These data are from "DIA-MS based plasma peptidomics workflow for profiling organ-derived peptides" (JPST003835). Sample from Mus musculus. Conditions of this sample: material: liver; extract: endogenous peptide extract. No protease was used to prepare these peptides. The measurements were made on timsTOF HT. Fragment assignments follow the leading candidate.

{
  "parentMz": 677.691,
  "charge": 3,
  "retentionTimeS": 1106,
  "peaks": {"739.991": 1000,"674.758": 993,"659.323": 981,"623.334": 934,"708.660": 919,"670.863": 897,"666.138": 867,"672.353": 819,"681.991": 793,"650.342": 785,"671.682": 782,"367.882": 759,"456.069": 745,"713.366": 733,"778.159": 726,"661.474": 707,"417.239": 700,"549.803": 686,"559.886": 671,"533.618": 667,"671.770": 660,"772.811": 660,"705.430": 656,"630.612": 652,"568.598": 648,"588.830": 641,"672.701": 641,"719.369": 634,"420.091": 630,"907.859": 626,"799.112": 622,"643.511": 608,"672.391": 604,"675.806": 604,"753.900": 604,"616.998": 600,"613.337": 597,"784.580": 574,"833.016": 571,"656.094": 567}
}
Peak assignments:
417.239 → b7++
671.682 → precursor-H2O+++
Likeliest peptide: ARHVLQQFADNDVSRFK (prob. 45%)